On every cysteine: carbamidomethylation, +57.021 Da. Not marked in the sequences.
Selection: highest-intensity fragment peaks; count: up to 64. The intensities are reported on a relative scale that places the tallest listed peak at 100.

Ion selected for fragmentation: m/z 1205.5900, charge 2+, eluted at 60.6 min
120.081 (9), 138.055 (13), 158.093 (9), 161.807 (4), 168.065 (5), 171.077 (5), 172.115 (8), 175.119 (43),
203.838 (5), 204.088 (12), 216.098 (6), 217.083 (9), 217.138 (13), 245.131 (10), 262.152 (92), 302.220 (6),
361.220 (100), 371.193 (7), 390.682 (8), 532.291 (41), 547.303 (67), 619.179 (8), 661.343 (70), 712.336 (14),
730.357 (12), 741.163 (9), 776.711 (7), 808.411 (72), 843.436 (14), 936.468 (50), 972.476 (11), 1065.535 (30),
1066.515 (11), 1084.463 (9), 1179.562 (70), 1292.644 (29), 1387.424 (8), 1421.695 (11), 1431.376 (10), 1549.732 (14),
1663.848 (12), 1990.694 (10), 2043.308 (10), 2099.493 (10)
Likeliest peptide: MLN(+0.98)TSSLLEQLNEQFNWVSR, good, 95%
Mods: deamidation on N3 | Elemental formula: C105H164N28O35S | Monoisotopic mass: 2409.1635 Da | Explained intensity: 71% | Source protein: Clusterin (CLU, P10909) | Precursor neutral mass: 2409.165 Da
Fragment matches: F immonium 120.081, y1-NH3 158.093, y1 175.119, N(+0.98)T internal 217.083, a2 217.138, b2 245.131, y2 262.152, y3 361.220, LEQ internal 371.193, y4 547.303, y5 661.343, y6 808.411, b8-H2O 843.436, y7 936.468, b9-H2O 972.476, y9 1179.562, y10 1292.644, y12 1549.732

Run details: In terms of species, the sample is from Homo sapiens. The peptides come from proteins digested with trypsin. The experiment used HCD for fragmentation.